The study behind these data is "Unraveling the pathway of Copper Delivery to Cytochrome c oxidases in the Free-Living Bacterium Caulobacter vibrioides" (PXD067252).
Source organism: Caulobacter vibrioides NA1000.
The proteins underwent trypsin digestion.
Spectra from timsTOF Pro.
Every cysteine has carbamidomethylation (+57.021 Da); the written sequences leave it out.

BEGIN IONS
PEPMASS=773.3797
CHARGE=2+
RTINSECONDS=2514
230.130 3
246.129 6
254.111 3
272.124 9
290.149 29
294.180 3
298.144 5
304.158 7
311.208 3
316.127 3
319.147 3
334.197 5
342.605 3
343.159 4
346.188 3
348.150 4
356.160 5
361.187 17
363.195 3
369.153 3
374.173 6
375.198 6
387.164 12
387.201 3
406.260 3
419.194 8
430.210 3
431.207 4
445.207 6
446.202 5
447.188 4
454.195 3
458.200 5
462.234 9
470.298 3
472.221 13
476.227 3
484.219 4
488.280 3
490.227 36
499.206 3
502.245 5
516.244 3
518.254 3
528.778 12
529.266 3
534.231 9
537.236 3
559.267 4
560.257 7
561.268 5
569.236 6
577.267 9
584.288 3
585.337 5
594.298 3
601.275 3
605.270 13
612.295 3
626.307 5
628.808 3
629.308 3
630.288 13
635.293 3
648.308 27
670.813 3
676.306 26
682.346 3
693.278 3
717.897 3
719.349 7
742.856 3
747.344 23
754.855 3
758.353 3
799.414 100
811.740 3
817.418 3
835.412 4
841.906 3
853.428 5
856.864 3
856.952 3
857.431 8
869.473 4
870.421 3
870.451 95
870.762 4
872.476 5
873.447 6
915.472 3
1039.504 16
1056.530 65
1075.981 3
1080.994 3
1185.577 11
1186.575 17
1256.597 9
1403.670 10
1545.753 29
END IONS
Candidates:
- AAFAEWAMT[-18.0106]PLAER: good, 90%
Modified residues: dehydration on T9
Theoretical neutral mass: 1544.7446 Da
Intensity explained: 65%
Residues the ladder does not order: M8-T9, E13-R14
Peak annotations:
mz,ion
304.158,y2
375.198,y3
488.280,y4
585.337,y5
799.414,y7
870.451,y8
1056.530,y9
528.778,y9++
1185.577,y10
1256.597,y11
628.808,y11++
1403.670,y12
290.149,b3
361.187,b4
490.227,b5
676.306,b6
747.344,b7
853.428,y8-NH3
1039.504,y9-NH3
584.288,y10-H2O++
472.221,b5-H2O
462.234,a5
719.349,a7
1545.753,precursor
294.180,int T[-18.0106]PL
316.127,int EW
369.153,int AEW-H2O
387.164,int AEW
419.194,int AFAE
458.200,int AEWA
534.231,int FAEW
629.308,y11++ isotope